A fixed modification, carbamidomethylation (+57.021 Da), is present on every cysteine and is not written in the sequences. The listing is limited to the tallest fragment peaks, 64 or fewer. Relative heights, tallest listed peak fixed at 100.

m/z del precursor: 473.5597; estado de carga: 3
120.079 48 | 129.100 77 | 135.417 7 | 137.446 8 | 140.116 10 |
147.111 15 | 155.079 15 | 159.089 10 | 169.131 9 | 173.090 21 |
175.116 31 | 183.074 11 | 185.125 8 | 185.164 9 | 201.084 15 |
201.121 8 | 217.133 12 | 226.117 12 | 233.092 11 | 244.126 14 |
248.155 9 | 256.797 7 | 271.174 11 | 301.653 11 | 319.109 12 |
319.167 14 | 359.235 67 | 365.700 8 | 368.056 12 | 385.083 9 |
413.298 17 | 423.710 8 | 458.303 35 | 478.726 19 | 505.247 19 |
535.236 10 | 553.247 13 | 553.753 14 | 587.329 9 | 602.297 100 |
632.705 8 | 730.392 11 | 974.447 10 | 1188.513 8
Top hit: EALMEDKPWGSR
Reliability: fairly high
Modifications: none
Monoisotopic mass: 1417.6660 Da
Precursor error: -6.1 ppm
Matched intensity: 39%
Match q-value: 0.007
Peak identities: 175.116 -> y1, 319.167 -> y3, 505.247 -> y4, 602.297 -> y5, 301.653 -> y5++, 730.392 -> y6, 365.700 -> y6++, 974.447 -> y8, 553.247 -> y9++, 201.084 -> b2, 478.726 -> y8-H2O++, 183.074 -> b2-H2O, 173.090 -> a2, 159.089 -> imm. W, 553.753 -> y9++ isotope

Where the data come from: Recorded for this sample: organism: Nicotiana benthamiana. Peptides were generated by digestion with trypsin. Recorded with HCD fragmentation (instrument: Orbitrap Exploris 480).